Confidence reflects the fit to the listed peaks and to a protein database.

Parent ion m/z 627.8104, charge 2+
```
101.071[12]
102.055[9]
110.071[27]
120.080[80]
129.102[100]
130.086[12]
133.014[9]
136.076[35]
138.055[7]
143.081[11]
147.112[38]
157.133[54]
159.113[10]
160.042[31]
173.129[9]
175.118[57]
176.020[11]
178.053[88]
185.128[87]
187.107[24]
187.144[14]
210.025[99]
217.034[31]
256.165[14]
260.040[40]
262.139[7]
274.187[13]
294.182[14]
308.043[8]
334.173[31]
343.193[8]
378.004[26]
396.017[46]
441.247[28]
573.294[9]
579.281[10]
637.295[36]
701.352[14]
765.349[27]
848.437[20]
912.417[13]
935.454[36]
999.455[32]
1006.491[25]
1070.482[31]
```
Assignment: LAASFQSM[Oxidation]EVR (99%)
Mods: oxidation on M8
Elemental formula: C53H87N15O18S
Matched intensity: 41%
Backbone bonds with an ion: 7 of 10
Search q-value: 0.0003
Assignments: y1 = 175.118; y2 = 274.187; y5 = 637.295; y6 = 765.349; y7 = 912.417; y8 = 999.455; y9 = 1070.482; b2 = 185.128; b3 = 256.165; b4 = 343.193; y5-CH4SO = 573.294; y6-CH4SO = 701.352; y8-CH4SO = 935.454; y9-CH4SO = 1006.491; a2 = 157.133; imm Q = 101.071; imm E = 102.055; imm F = 120.080

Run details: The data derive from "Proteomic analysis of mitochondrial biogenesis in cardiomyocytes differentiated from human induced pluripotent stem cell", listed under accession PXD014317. The study's record names Homo sapiens and Mus musculus. Experimental condition: material: heart; time: neonatal (postnatal day 1); extract: mitochondria-enriched protein extract. Digestion: trypsin. Acquisition instrument: Q Exactive.